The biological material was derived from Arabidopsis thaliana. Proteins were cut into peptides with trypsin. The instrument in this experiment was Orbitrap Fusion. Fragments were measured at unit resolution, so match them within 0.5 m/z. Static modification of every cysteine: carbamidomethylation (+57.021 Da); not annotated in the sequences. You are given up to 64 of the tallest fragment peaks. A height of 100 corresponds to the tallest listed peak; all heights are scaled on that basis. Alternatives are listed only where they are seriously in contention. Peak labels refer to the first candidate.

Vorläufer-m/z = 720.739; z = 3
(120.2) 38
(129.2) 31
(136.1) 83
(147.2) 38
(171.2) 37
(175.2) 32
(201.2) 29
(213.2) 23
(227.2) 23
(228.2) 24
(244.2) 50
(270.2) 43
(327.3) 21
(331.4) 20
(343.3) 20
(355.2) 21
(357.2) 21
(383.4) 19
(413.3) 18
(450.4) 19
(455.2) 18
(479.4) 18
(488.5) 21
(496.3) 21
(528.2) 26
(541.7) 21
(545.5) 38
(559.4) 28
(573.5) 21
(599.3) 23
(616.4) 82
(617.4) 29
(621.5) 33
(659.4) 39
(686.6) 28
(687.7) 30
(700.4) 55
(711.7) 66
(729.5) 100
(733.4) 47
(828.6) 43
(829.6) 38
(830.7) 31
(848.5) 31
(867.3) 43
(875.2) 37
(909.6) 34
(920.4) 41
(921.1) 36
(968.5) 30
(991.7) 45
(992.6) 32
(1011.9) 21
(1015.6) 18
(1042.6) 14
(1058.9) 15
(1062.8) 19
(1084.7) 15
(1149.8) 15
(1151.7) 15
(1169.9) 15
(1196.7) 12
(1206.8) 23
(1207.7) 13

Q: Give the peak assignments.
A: {"129.2": "y1-H2O", "136.1": "immonium Y", "147.2": "y1", "171.2": "b2", "228.2": "y2-H2O", "270.2": "b3", "383.4": "b4", "413.3": "y4-H2O", "496.3": "y9^2", "545.5": "y5", "616.4": "y6", "617.4": "y6+i", "729.5": "y7", "828.6": "y8", "991.7": "y9", "992.6": "y9+i", "1062.8": "y10", "1149.8": "y11", "1151.7": "b14-H2O", "1169.9": "b14", "1206.8": "y12", "1207.7": "y12+i"}

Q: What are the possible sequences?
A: VAVIGSGISGLGSAYVLANQGVK - 99%